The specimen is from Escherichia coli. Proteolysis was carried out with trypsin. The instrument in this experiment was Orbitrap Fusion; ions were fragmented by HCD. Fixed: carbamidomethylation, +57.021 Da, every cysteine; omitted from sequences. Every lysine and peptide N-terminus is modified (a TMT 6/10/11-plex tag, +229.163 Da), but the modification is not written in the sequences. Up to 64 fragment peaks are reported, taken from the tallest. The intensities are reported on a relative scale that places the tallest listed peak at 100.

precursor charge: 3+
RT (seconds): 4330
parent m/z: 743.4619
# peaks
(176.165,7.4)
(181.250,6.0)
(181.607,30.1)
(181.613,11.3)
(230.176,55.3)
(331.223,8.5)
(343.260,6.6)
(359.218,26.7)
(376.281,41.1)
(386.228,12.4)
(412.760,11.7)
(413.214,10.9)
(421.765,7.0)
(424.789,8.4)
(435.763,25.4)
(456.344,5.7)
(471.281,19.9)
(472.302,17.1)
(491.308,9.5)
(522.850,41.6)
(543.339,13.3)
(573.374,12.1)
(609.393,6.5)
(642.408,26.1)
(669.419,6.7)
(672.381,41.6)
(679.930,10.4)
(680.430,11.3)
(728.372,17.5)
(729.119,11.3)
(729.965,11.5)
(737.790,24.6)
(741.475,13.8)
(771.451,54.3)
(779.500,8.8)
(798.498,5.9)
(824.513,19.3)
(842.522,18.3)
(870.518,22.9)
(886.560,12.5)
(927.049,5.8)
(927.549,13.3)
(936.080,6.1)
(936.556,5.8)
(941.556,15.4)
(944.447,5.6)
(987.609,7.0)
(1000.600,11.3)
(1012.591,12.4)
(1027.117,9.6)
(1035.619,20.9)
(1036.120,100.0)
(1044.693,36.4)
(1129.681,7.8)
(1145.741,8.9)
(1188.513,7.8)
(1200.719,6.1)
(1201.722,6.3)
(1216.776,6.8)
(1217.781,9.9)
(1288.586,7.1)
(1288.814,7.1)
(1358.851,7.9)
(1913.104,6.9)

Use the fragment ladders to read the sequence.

The uncharged mass of the precursor at m/z 743.4619 (3+) is 2227.364 Da.

From a start of water plus a proton (19.018), the y ions read from the C-terminal end:
y1 376.281: +357.263 = K(+229.16)
y2 491.308: +115.027 = D
y 1044.693: +553.385 = an unresolved gap
y 1145.741: +101.048 = T
y 1216.776: +71.035 = A
y 1358.851: +142.075 = possibly A + A
Last y ion to whole peptide (MH+): 869.52 = an unresolved gap

Stepping through the b ions from the N-terminus, beginning from a proton (1.007):
b1 359.218: +358.211 = E with the terminal +229.16
b2 472.302: +113.084 = L/I
b3 543.339: +71.037 = A
b4 672.381: +129.042 = E
b5 771.451: +99.070 = V
b6 870.518: +99.067 = V
b7 941.556: +71.038 = A
b8 1012.591: +71.035 = A

These steps get as far as ELAEVVAAAT(553.385 Da)DK, leaving the gaps open. Any L could be I.

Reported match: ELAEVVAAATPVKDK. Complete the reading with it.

PVK[+229.1629] accounts for the 553.385 gap (calc. 553.379).
Its calculated mass is 2227.340 Da, and the precursor gives 2227.364.

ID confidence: 99%
Ion assignments: 376.281 y1, 491.308 y2, 424.789 y3²⁺, 1044.693 y5, 522.850 y5²⁺, 1145.741 y6, 573.374 y6²⁺, 1216.776 y7, 1358.851 y9, 679.930 y9²⁺, 359.218 b1, 472.302 b2, 543.339 b3, 672.381 b4, 771.451 b5, 870.518 b6, 941.556 b7, 1012.591 b8, 927.049 b14²⁺, 331.223 a1, 842.522 a6, 737.790 parent-NH3³⁺, 669.419 internal-PVKD, 680.430 y9²⁺ 13C, 1217.781 y7 13C